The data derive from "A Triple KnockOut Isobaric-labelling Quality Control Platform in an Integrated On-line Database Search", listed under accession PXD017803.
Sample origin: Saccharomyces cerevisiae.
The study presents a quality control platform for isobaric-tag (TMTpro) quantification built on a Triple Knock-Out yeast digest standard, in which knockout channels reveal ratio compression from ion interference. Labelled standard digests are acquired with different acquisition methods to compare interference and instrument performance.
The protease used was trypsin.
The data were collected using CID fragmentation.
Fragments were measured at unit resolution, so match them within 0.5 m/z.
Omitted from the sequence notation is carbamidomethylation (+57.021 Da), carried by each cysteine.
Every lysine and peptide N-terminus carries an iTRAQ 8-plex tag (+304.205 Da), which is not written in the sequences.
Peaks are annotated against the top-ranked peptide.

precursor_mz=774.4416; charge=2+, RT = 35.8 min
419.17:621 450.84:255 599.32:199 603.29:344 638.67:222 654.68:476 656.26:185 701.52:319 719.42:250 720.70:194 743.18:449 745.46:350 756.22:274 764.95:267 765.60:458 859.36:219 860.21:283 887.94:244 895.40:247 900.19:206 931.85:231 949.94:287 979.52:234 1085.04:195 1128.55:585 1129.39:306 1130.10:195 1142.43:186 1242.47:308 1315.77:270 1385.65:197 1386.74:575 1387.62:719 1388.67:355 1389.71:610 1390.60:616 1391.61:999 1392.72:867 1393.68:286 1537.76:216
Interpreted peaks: 979.52: y5, 1142.43: y6 +Y, 765.60: precursor-H2O²⁺
Top candidate: TYFFSFK
Estimated confidence: 90%
Elemental formula: C63[13C]14H110N14[15N]2O17; Calculated monoisotopic mass: 1546.8645 Da; Precursor error: +2.7 ppm; Bonds covered: 2 of 6; Protein: Eukaryotic translation initiation factor 3 subunit C (NIP1, P32497); Protein positions: 724-730; Species: Saccharomyces cerevisiae; Precursor neutral mass: 1546.869 Da